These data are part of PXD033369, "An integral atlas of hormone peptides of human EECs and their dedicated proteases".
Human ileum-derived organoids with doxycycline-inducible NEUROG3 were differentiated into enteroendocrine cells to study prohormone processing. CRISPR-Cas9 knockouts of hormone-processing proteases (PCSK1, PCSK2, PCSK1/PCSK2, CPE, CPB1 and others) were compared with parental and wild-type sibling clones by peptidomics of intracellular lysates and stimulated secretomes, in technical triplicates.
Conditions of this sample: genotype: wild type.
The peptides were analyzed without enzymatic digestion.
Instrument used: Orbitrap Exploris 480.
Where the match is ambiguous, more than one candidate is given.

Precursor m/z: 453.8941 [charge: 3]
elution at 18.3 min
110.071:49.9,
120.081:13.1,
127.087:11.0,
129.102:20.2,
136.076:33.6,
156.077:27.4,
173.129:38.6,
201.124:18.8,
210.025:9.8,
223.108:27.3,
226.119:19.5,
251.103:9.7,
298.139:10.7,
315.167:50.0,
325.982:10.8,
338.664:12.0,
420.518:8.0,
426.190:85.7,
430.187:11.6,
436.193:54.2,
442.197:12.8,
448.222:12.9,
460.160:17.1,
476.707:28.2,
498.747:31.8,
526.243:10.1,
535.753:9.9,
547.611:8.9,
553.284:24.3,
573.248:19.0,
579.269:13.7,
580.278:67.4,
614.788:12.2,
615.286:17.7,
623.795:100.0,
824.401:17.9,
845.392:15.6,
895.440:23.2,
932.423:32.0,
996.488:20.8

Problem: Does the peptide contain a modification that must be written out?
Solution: No, nothing to report.

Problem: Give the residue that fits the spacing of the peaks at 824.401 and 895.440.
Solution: Taking the difference yields 71.039, in agreement with alanine (A), residue mass 71.037.

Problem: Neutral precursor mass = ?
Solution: Result 1358.660 Da; calc: (m/z − 1.00728) × 3.

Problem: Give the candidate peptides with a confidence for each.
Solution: LSYTATDRHPQA
Probability correct: 0.99

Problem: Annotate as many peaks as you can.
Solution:
623.795 → y11^2+
580.278 → y10^2+
315.167 → y3
110.071 → imm H
173.129 → a2
136.076 → imm Y
498.747 → y9^2+
223.108 → int. SY-28
895.440 → y8
996.488 → y9
226.119 → int. PQ
201.124 → b2
824.401 → y7
615.286 → y11-17^2+
448.222 → y8^2+
614.788 → y11-18^2+
298.139 → y3-17
251.103 → int. SY